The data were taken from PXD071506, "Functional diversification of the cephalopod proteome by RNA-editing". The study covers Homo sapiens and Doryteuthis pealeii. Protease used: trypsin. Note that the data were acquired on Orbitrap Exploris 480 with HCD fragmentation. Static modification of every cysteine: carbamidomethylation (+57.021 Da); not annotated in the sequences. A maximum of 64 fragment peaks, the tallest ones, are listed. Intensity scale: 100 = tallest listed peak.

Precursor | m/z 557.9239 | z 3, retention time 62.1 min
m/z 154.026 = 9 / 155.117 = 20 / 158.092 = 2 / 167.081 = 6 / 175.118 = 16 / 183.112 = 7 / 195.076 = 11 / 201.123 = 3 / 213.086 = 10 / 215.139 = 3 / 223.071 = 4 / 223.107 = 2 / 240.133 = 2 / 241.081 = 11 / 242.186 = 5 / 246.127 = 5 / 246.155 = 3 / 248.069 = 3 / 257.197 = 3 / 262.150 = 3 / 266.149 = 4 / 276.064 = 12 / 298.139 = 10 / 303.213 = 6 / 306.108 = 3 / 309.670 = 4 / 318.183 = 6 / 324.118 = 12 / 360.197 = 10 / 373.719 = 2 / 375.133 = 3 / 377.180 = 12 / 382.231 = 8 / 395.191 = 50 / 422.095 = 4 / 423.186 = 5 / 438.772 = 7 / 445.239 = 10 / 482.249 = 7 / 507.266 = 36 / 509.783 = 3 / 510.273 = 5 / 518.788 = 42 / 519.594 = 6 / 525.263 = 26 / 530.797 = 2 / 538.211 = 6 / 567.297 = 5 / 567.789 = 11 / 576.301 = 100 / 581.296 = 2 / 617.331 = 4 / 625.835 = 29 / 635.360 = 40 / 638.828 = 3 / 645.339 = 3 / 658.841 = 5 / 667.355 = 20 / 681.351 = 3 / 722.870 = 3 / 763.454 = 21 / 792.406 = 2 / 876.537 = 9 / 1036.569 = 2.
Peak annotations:
175.118,y1
246.155,y2
360.197,y3
507.266,y4
635.360,y5
318.183,y5^2
763.454,y6
382.231,y6^2
876.537,y7
438.772,y7^2
1036.569,y8
518.788,y8^2
576.301,y9^2
625.835,y10^2
241.081,b2
422.095,b3
158.092,y1-NH3
309.670,y5-NH3^2
373.719,y6-NH3^2
510.273,y8-NH3^2
567.297,y9-H2O^2
567.789,y9-NH3^2
667.355,y11-H3PO4^2
223.071,b2-H2O
324.118,b3-H3PO4
423.186,b4-H3PO4
538.211,b5-H3PO4
213.086,a2
525.263,p-H3PO4^3
242.186,internal LK
248.069,internal DC-CO
257.197,internal KK
276.064,internal DC
375.133,internal VDC
Suggested sequence: [-17.0265]-QET[+79.9663]VDCLKKFNAR
Estimated confidence: confident, 99%
PTMs: cyclisation to pyroglutamate on the N-terminus and phosphorylation on T3; Chemical formula: C68H111N20O25PS; Monoisotopic mass: 1670.7488 Da; Precursor mass error: +0.7 ppm; Bonds covered: 11 of 12; Precursor neutral mass: 1670.750 Da; Residues whose order the peaks leave open: Q1-E2